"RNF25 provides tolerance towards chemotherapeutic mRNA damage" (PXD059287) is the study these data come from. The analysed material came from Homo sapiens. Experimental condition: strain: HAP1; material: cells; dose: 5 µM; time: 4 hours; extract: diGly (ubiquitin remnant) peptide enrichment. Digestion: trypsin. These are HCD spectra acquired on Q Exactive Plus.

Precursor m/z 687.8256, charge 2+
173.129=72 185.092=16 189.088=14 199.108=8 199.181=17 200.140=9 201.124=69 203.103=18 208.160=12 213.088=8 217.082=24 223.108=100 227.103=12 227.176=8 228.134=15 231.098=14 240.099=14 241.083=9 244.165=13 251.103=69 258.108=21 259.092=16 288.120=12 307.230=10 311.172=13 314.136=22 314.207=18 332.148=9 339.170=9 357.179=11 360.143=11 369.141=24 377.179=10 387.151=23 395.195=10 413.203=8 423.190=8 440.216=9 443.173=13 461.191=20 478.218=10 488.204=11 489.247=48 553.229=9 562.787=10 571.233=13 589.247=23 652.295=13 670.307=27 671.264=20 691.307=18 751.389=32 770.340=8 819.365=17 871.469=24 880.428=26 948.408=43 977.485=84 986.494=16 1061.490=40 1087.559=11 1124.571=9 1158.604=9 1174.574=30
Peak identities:
208.160: y2
307.230: y3
751.389: y7
880.428: y8
977.485: y9
489.247: y9++
251.103: b2
223.108: a2
314.136: int. PES
671.264: int. PESQND
First choice: SYFPESQNDVGK(+4)
P(correct): 99%
Chemical formula: C60H83[2H]4N15O22
Calculated monoisotopic mass: 1373.6401 Da
Share of listed intensity explained: 31%
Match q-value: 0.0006
Protein: Ankyrin-3 (ANK3, Q12955)
Location: 4265-4276